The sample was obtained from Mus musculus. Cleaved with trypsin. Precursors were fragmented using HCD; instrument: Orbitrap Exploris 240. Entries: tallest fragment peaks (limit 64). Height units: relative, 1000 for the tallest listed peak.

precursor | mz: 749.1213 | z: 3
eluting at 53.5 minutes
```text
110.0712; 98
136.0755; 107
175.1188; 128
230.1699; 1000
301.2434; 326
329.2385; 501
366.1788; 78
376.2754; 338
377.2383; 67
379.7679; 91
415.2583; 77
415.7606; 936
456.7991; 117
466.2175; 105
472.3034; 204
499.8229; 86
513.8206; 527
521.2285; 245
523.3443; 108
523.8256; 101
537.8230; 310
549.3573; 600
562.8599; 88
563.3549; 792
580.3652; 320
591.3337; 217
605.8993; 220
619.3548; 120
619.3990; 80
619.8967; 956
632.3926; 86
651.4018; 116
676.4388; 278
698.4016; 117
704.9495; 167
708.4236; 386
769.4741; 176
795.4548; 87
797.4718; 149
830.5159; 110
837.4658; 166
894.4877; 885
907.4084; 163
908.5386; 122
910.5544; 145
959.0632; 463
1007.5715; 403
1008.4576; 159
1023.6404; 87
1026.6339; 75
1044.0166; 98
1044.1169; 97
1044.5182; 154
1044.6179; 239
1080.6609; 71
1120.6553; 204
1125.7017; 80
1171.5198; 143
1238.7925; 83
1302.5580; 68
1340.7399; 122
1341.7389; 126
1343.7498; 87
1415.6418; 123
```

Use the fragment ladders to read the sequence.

With a charge of 3+, the precursor at m/z 749.1213 amounts to 2244.342 Da as a neutral molecule.

The y-ion series, read from the C-terminus, with a start of 19.018 (water plus a proton):
y1 376.2754: +357.2576 = K(+229.16)
y2 523.3443: +147.0689 = F
y3 580.3652: +57.0209 = G
y4 651.4018: +71.0366 = A
y5 708.4236: +57.0218 = G
y6 837.4658: +129.0422 = E
y7 894.4877: +57.0219 = G
y8 1007.5715: +113.0838 = L/I
y9 1120.6553: +113.0838 = L/I
MH+ - last y ion: 1124.69 = a stretch of undetermined residues

The b ions, taken from the N-terminus, build up from a proton (1.007):
b1 329.2385: +328.2312 = V with the terminal +229.16
b 1026.6339: +697.3954 = a stretch of undetermined residues
b 1125.7017: +99.0678 = V
b 1238.7925: +113.0908 = L/I

Partial sequence: [+229.1629]-V[697.3954 Da]VLLGEGAGFK[+229.1629]. Any L could be I.

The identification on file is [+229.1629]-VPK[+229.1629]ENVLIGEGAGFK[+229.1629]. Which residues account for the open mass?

697.3954: PK[+229.1629]EN, 697.396 by calculation
Calculated mass 2244.345 Da; observed 2244.342 Da.

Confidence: 0.99
Ion assignments:
intact tag 230.1699
a1 301.2434
b1 329.2385
y1 376.2754
b4++ 456.7991
b5++ 513.8206
y2 523.3443
b6++ 563.3549
y3 580.3652
b7++ 619.8967
y4 651.4018
b8++ 676.4388
int. PK[+229.1629]EN 698.4016
b9++ 704.9495
y5 708.4236
b10++ 769.4741
int. PK[+229.1629]ENV 797.4718
y6 837.4658
y7 894.4877
int. PK[+229.1629]ENVL 910.5544
y14++ 959.0632
y8 1007.5715
b5 1026.6339
y9 1120.6553
b6 1125.7017
b7 1238.7925
Probably mixed in: [+229.1629]-K[+229.1629]GADIMYTGTLDC[+57.0215]WR, charge 3, m/z 749.06; its peaks: y1 175.1188, y3 521.2285, b4 830.5159, y7 907.4084, y8 1008.4576, y9 1171.5198, y10 1302.5580, y11 1415.6418